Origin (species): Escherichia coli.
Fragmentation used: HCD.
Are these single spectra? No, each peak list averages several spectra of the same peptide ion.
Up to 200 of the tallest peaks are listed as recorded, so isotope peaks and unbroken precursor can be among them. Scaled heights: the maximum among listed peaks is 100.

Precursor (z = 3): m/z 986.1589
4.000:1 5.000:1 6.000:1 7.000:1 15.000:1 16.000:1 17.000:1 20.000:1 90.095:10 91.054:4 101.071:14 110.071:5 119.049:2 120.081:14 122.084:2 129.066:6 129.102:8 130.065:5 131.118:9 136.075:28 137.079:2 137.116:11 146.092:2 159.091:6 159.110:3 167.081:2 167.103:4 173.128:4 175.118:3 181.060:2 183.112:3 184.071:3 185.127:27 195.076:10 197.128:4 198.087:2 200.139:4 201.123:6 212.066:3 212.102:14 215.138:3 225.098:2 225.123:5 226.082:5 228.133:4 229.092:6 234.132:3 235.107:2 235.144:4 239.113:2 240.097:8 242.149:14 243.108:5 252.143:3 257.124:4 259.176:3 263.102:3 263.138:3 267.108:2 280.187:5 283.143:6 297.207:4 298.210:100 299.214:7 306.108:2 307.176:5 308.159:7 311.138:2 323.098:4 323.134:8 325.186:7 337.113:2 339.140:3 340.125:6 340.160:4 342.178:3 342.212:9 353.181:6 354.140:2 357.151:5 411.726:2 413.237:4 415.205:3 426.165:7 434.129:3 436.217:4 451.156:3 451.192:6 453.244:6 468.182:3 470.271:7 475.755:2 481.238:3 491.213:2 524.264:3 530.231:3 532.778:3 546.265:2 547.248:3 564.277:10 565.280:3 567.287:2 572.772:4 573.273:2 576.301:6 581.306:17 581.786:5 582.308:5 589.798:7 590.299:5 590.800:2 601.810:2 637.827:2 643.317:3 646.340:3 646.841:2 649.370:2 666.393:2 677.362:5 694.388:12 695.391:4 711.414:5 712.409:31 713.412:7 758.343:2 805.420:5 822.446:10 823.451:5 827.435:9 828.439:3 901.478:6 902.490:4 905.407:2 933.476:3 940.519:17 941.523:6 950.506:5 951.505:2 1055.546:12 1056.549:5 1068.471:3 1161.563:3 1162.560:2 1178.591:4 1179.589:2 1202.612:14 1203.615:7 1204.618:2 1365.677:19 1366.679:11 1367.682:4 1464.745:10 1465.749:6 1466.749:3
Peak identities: Q immonium (101.07); F immonium (120.08); Y immonium (136.08); Y immonium M+1 (137.08); b2-NH3 (225.12); b2 (242.15); y6-H2O++ (453.24); y8-H2O++ (567.29); y8++ (576.30); b8 (1055.55); b8 M+1 (1056.55)
Leading candidate: LQM(cam)QQLQQNNIVYFDLDK(cam)YDIR(cam) - 35%; alternatively LQM(cam)QQLQQNNIVYFDLD(cam)KYDIR(cam) - 5%; alternatively LQM(cam)QQLQQNNIVYFDLDKYD(cam)IR(cam) - 5%; alternatively LQM(cam)QQLQQNNIVYFD(cam)LDKYDIR(cam) - 5%